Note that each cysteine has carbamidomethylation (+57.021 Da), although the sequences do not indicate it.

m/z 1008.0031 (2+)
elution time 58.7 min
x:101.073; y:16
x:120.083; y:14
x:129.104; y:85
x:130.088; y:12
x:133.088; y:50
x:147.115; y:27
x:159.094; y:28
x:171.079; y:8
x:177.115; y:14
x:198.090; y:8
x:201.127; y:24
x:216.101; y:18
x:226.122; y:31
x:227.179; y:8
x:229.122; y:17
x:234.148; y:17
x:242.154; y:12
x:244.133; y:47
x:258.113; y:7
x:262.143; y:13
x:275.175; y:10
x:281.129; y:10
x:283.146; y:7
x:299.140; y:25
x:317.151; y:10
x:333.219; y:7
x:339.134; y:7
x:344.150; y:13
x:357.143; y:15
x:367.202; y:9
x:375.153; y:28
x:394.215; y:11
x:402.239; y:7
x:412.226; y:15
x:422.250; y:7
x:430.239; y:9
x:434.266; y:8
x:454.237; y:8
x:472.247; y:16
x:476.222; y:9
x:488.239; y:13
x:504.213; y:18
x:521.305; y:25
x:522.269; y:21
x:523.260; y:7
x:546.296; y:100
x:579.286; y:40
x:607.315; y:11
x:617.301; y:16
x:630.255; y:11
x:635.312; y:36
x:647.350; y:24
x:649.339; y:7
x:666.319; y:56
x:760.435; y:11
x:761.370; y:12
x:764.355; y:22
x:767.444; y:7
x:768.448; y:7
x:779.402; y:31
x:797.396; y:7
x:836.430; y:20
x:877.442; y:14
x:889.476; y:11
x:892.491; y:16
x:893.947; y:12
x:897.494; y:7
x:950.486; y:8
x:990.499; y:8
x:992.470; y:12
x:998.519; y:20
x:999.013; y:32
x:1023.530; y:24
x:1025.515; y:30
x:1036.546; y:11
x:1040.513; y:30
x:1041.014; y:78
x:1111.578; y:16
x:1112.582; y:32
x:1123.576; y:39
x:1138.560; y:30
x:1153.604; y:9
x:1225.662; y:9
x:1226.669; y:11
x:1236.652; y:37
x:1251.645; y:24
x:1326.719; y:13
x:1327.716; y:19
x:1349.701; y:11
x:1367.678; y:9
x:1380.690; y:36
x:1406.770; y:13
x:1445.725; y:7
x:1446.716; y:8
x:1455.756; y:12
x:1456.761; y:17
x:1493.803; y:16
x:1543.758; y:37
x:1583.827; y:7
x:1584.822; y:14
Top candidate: DLDKYELDMLLSGPYDK
Certainty: 99%
Modified residues: none; Elemental formula: C90H139N19O31S; Calculated mass: 2013.9605 Da; Precursor mass error: +15.4 ppm; Matched intensity: 37%; Backbone bonds with an ion: 14 of 16; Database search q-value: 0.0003; Protein: Peptide chain release factor 2 (prfB, A0A7Z8G717); Protein positions: 89-105; Species: Carnobacterium divergens; Precursor neutral mass: 2013.992 Da
Annotation:
y1-H2O+ 129.104
y1-NH3+ 130.088
y1+ 147.115
a2+ 201.127
b2+ 229.122
y2-H2O+ 244.133
y2+ 262.143
b3+ 344.150
b4-H2O+ 454.237
b4+ 472.247
y5+ 579.286
a5+ 607.315
b5-H2O+ 617.301
b5+ 635.312
y6+ 666.319
b6+ 764.355
y7+ 779.402
y14++ 836.430
b7+ 877.442
y8+ 892.491
y15++ 893.947
y16++ 950.486
b8+ 992.470
y9+ 1023.530
y10+ 1138.560
y11+ 1251.645
y12+ 1380.690
y13+ 1543.758
Looks chimeric with: QSTGFSGIISFELTPGSSAK [z=2] - b2+ 216.101, b3+ 317.151, y6+ 546.296, y8+ 760.435, y9+ 889.476, y10+ 1036.546, y11+ 1123.576, y14+ 1406.770, y15+ 1493.803

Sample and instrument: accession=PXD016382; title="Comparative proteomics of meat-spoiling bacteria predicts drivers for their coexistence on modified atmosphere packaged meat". Sample conditions: material: bacterial cells; medium: meat simulation medium; time: exponential growth phase. The sample was digested using trypsin. The measurements used Q Exactive HF-X as the mass spectrometer and HCD for fragmentation.